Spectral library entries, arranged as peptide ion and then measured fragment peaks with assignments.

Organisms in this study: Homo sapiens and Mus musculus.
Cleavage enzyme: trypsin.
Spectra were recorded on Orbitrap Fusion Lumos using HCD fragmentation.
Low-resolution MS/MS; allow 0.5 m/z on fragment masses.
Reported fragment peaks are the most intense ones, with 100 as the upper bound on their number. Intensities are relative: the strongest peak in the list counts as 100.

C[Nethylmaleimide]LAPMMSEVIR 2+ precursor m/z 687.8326
120.1	6	?
129.1	4	?
130.1	3	?
134.1	2	?
147.1	3	?
153.1	5	?
168.9	2	?
175.2	10	y1
201.1	10	a1
229.1	18	?
230.2	2	?
231.1	2	?
254.0	3	?
269.2	25	?
288.2	3	y2
294.3	2	?
297.1	12	?
298.2	3	?
313.2	3	?
314.2	36	a2
342.1	46	b2
343.1	5	?
356.0	2	?
360.4	3	?
368.0	5	?
368.9	2	?
375.1	2	?
380.3	4	?
385.2	8	a3
387.2	3	y3
390.2	2	?
412.2	2	?
413.2	25	b3
429.3	3	?
447.1	2	?
465.2	3	?
471.3	2	?
472.7	4	?
481.9	24	y8++
483.0	3	?
504.2	3	?
508.6	3	?
510.3	4	b4
516.5	2	?
517.3	3	y9++
518.6	3	?
549.4	11	?
574.2	2	?
578.5	4	?
579.6	4	?
583.9	2	?
601.2	2	?
603.3	22	y5
604.4	3	y5 M+1
613.2	3	?
628.6	2	?
636.3	3	?
638.3	2	?
645.6	3	?
651.2	2	?
675.2	6	?
679.1	2	?
681.5	4	?
684.5	2	?
704.6	3	?
705.5	2	?
719.5	2	?
734.4	45	y6
735.4	12	y6 M+1
736.7	5	?
742.3	3	?
746.7	2	?
749.3	2	?
759.5	3	?
762.4	3	?
764.0	2	?
770.2	3	?
777.9	3	?
788.2	3	?
796.4	2	?
797.3	2	?
817.5	2	?
846.5	3	?
847.4	2	?
865.4	23	y7
866.4	9	y7 M+1
894.2	2	?
924.6	3	?
945.5	5	y8-NH3
955.4	5	?
962.5	100	y8
963.5	44	y8 M+1
964.5	3	?
985.5	2	?
996.5	2	?
1015.2	2	?
1033.5	15	y9
1034.5	8	y9 M+1
1329.7	7	?
1330.6	4	?
Confidence: firm, 99%